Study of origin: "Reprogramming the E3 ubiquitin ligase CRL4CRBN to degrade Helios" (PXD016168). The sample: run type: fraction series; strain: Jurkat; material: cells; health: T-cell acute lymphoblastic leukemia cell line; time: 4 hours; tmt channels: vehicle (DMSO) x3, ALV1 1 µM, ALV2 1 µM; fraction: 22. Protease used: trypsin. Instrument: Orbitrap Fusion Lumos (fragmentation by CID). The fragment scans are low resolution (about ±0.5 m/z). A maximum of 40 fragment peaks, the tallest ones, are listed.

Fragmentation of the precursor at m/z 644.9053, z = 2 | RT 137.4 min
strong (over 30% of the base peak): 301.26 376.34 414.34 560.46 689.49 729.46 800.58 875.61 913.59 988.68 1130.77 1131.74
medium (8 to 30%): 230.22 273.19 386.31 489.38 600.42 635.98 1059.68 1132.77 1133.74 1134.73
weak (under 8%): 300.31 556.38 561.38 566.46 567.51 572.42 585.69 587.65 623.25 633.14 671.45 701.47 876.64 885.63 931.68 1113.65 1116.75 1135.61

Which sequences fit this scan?
  (+229.16)-AIWEAIK(+229.16) (prob. 99%)

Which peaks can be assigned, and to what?
376.34: y1 +K(+229.16), 489.38: y2 +I, 560.46: y3 +A, 689.49: y4 +E, 875.61: y5 +W, 988.68: y6 +I, 301.26: b1 +(+229.16)-A, 414.34: b2 +I, 600.42: b3 +W, 729.46: b4 +E, 800.58: b5 +A, 913.59: b6 +I, 671.45: y4-H2O, 273.19: a1, 386.31: a2, 572.42: a3, 701.47: a4, 885.63: a6, 635.98: parent-H2O 2+, 561.38: y3 isotope, 876.64: y5 isotope

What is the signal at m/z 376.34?
Identity of m/z 376.34: y1 - the last residue (K), charge 1+.

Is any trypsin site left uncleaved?
No site was missed.